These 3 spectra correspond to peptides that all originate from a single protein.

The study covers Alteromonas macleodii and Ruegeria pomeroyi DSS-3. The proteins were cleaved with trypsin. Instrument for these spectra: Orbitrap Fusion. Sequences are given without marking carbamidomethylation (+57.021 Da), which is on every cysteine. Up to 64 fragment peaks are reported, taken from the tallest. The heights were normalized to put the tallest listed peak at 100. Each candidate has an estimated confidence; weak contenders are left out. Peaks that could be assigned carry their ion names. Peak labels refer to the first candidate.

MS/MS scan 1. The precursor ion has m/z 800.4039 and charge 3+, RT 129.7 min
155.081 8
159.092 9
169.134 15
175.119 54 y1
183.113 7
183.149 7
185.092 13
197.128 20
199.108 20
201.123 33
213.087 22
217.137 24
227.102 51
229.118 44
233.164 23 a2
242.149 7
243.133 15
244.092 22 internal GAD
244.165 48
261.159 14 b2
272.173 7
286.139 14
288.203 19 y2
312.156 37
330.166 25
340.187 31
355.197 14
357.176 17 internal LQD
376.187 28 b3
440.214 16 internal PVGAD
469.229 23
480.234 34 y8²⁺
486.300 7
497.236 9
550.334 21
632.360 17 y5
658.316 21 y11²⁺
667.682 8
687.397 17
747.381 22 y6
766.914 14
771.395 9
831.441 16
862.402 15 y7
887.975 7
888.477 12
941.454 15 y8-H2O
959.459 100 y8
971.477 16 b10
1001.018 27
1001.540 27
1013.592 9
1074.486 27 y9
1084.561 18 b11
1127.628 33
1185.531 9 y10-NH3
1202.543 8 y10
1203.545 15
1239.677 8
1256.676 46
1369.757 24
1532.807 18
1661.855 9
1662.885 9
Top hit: FLDVGPVGADLLQDPDDCALLR (firm)
Probably mixed in: IDTAPEIEYIENGGVLHYVLR [z=3] - 229.118 (b2) | 330.166 (b3) | 550.334 (y4) | 687.397 (y5) | 1013.592 (y9) | 1127.628 (y10) | 1256.676 (y11) | 1369.757 (y12) | 1661.855 (y14)

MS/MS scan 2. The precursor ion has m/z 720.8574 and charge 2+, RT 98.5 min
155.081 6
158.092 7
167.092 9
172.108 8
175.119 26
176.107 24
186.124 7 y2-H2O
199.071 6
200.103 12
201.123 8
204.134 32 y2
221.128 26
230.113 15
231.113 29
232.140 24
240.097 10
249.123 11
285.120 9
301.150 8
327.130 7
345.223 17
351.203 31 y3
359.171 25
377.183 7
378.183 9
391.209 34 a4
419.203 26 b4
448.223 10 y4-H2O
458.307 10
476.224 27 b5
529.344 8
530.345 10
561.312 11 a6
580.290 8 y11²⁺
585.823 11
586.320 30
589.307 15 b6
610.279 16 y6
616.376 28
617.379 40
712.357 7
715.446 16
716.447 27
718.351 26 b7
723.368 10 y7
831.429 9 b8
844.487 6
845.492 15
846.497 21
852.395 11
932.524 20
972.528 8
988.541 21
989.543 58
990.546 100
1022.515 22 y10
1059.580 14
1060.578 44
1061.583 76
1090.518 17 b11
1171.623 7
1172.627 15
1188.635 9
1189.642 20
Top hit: [-17.0265]-QLGHGLEISGDFGK (firm)

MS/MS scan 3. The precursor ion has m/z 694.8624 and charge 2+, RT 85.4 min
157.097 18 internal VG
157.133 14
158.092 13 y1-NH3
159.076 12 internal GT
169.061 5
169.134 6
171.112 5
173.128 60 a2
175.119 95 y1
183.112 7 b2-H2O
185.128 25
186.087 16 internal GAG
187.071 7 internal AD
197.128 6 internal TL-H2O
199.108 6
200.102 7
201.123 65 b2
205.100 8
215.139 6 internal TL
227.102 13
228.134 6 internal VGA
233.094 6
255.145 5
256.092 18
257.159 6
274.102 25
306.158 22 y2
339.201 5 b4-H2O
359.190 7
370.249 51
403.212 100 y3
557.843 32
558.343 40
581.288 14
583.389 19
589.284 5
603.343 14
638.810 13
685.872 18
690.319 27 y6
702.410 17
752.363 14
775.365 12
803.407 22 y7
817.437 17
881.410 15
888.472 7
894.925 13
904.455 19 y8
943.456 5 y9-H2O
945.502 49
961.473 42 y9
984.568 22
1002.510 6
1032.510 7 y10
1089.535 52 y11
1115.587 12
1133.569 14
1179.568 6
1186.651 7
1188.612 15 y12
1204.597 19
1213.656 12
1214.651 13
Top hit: SLVGAGTLTADPMR (firm)

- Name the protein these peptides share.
  Uncharacterized protein (SPO2724, Q5LPX2, Ruegeria pomeroyi).

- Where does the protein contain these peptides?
  SLVGAGTLTADPMR (777-790), QLGHGLEISGDFGK (1289-1302), FLDVGPVGADLLQDPDDCALLR (1314-1335).

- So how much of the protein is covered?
  Residues covered: 50; residues in the protein: 1346; coverage: 4%.